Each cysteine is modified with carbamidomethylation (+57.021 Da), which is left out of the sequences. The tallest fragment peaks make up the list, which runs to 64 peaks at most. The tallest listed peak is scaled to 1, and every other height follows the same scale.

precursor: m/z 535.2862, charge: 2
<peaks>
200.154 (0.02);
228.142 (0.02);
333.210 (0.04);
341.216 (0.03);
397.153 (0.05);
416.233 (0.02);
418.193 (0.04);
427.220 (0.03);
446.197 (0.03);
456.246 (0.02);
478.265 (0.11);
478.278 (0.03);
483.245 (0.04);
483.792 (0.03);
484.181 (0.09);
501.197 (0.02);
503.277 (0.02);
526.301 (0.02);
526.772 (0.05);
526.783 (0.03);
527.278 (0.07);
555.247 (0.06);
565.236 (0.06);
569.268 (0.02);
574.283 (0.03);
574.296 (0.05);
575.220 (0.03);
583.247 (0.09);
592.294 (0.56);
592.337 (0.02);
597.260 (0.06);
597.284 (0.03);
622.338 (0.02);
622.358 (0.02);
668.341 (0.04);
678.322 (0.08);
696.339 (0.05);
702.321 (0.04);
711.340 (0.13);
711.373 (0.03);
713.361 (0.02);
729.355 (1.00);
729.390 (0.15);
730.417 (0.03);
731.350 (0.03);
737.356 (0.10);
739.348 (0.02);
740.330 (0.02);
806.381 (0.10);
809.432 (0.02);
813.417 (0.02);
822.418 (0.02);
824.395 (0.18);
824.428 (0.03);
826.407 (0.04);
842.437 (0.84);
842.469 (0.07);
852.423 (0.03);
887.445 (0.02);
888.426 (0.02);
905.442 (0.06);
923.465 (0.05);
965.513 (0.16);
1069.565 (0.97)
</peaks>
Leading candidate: NIIHGSDSVK
Certainty: 99%
Other contenders: none close
Molecular formula: C45H76N14O16
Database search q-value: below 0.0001
Precursor neutral mass: 1068.558 Da
Residues whose order the peaks leave open: G5-S6
Labelled peaks: 333.210 y3 | 341.216 b3 | 478.265 y9²⁺ | 478.278 b4 | 526.772 p-NH3²⁺ | 527.278 p-NH3²⁺ M+1 | 574.283 y6-H2O | 592.294 y6 | 622.338 b6 | 711.340 y7-H2O | 729.355 y7 | 737.356 b7 | 806.381 b8-H2O | 824.395 b8 | 824.428 y8-H2O | 842.437 y8 | 905.442 b9-H2O | 923.465 b9 | 1069.565 p

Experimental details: Sample: Homo sapiens. Experimental condition: strain: HEK293T; material: cell lysate; extract: TiO2 phosphopeptide enrichment. The sample was digested using trypsin.